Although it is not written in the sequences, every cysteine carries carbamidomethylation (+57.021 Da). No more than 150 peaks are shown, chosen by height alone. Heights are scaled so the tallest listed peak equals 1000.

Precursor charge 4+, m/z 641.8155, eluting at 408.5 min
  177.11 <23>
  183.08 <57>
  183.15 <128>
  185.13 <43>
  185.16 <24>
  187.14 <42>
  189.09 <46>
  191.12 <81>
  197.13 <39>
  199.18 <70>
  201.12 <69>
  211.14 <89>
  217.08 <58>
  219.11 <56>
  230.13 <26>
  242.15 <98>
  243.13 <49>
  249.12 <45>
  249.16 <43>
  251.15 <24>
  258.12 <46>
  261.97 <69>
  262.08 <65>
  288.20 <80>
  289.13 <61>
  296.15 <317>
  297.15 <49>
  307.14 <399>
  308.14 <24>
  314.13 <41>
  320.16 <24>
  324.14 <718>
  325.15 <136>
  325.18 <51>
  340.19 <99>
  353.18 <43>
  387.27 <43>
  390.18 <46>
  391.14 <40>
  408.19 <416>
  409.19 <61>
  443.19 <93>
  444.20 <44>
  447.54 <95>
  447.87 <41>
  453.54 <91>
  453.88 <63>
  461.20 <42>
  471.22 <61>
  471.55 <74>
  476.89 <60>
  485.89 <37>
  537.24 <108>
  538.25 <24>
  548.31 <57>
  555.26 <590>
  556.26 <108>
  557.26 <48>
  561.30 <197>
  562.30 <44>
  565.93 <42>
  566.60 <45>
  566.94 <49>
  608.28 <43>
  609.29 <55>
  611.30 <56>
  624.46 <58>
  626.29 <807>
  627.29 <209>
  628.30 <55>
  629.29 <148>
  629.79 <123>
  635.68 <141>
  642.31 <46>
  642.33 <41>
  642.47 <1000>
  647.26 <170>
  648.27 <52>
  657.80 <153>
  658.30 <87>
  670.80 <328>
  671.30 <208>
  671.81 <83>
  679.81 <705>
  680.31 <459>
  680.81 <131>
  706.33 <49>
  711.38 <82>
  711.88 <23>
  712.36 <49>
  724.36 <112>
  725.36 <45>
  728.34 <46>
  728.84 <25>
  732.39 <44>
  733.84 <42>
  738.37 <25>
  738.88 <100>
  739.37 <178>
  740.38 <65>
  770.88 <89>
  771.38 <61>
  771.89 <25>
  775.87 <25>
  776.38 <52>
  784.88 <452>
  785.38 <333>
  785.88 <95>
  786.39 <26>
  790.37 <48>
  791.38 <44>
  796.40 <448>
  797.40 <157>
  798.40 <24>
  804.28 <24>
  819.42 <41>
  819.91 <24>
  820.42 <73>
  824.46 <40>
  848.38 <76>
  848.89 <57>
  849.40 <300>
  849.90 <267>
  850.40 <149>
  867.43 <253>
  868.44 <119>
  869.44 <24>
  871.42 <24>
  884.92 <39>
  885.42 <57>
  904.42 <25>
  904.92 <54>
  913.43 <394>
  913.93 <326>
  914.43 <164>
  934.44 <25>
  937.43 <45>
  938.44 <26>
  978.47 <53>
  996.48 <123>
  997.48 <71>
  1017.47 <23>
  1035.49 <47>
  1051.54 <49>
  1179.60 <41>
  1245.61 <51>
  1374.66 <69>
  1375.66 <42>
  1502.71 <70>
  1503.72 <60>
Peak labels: 183.15 = internal-PL-CO; 185.13 = internal-LA; 189.09 = internal-DT-CO; 191.12 = internal-AF-CO; 211.14 = internal-PL; 217.08 = internal-DT; 219.11 = internal-AF; 242.15 = internal-AGL; 243.13 = internal-LE; 249.12 = internal-FT; 262.08 = internal-TC; 289.13 = y2-H2O; 296.15 = a2; 297.15 = a2 M+1; 307.14 = y2; 308.14 = y2 M+1; 314.13 = internal-DTP; 320.16 = internal-AFT; 324.14 = b2; 325.15 = b2 M+1; 340.19 = internal-PLE; 390.18 = y3-H2O; 408.19 = y3; 409.19 = y3 M+1; 443.19 = b3-H2O; 444.20 = b3-H2O M+1; 453.54 = b11(3+); 453.88 = b11(3+) M+1; 461.20 = b3; 485.89 = b12(3+); 537.24 = y4-H2O; 538.25 = y4-H2O M+1; 555.26 = y4; 556.26 = y4 M+1; 557.26 = y4 M+2; 566.60 = b14(3+); 566.94 = b14(3+) M+1; 608.28 = y5-H2O; 609.29 = b16(3+); 626.29 = y5; 627.29 = y5 M+1; 628.30 = y5 M+2; 629.29 = b10(2+); 629.79 = b10(2+) M+1; 647.26 = b5; 648.27 = b5 M+1; 670.80 = b11-H2O(2+); 671.30 = b11-H2O(2+) M+1; 671.81 = b11-H2O(2+) M+2; 679.81 = b11(2+); 680.31 = b11(2+) M+1; 680.81 = b11(2+) M+2; 728.34 = b12(2+); 728.84 = b12(2+) M+1; 739.37 = y6; 740.38 = y6 M+1; 775.87 = b13-H2O(2+); 784.88 = b13(2+); 785.38 = b13(2+) M+1; 785.88 = b13(2+) M+2; 786.39 = b13(2+) M+3; 796.40 = y7; 797.40 = y7 M+1; 798.40 = y7 M+2; 849.40 = b14(2+); 849.90 = b14(2+) M+1; 850.40 = b14(2+) M+2; 867.43 = y8; 868.44 = y8 M+1; 869.44 = y8 M+2; 884.92 = b15(2+); 885.42 = b15(2+) M+1; 904.42 = b16-H2O(2+); 904.92 = b16-NH3(2+); 913.43 = b16(2+); 913.93 = b16(2+) M+1; 914.43 = b16(2+) M+2; 978.47 = y9-H2O; 996.48 = y9; 997.48 = y9 M+1
Rank 1: HWHADIRPEDTPLEAGLAFTCK
Confidence: 99%
Modified residues: only the fixed ones
Chemical formula: C114H170N32O34S
Calculated monoisotopic mass: 2563.2278 Da
Intensity explained: 72%
Bonds covered: 14 of 21
Protein match: Sarcosine dehydrogenase, mitochondrial (TRIADDRAFT_53512, B3RPF1)
Protein positions: 843-864
Order taken from the database: H1-W2, A4-D5, I6-D10, C21-K22

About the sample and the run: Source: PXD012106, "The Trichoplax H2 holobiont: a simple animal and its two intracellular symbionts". Species: Trichoplax sp. H2. The protease here was trypsin. The measurements used Q Exactive as the mass spectrometer and HCD for fragmentation.